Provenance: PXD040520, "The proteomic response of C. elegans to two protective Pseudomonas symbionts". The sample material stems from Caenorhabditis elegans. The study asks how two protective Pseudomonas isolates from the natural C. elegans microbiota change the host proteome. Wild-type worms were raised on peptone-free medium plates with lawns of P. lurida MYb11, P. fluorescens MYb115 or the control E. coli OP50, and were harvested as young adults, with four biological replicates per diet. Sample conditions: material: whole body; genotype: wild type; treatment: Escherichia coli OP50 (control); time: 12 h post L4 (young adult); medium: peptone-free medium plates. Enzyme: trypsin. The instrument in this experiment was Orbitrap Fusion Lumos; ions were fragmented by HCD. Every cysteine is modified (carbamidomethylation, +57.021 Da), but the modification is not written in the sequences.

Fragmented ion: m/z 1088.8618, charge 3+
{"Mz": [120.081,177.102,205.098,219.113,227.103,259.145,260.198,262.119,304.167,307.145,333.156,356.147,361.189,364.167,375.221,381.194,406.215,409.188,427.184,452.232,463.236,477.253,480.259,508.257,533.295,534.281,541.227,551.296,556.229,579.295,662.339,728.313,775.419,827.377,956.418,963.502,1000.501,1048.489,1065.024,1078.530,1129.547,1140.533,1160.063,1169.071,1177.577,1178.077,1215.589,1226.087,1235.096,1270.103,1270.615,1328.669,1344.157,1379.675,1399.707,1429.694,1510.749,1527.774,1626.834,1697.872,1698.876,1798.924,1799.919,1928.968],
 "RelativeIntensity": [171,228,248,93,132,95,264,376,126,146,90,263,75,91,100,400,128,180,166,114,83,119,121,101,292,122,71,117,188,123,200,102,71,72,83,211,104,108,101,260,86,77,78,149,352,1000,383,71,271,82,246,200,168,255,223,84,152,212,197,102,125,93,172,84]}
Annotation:
ion	m/z
y2	260.198
y3	375.221
y5	533.295
y6	662.339
y7	775.419
y9	963.502
y10	1078.530
y11	1215.589
y12	1328.669
y13	1399.707
y14	1527.774
y15	1626.834
y16	1697.872
y17	1798.924
y22^2+	1177.577
y24^2+	1270.103
b2	205.098
b3	262.119
b4	409.188
b5	508.257
b6	579.295
y14-NH3	1510.749
y22-NH3^2+	1169.071
y23-NH3^2+	1226.087
a2	177.102
a4	381.194
a5	480.259
a6	551.296
int AF	219.113
int PE	227.103
int GFV	304.167
int FAN	333.156
int PEE	356.147
int PEEA	427.184
int PEEAE	556.229
immonium F	120.081
y16 isotope	1698.876
y17 isotope	1799.919
Candidate peptides:
#1 GFGFVAFANPEEAETAVQALHDSTIEGTDLK [99%]
PTMs: none; Precursor error: +0.4 ppm; Cleavages seen: 21 of 30; Measured neutral mass: 3263.564 Da; Residues the ladder does not order: G1-F2, A8-N9, P10-E14, S23-T24, G27-T28, L30-K31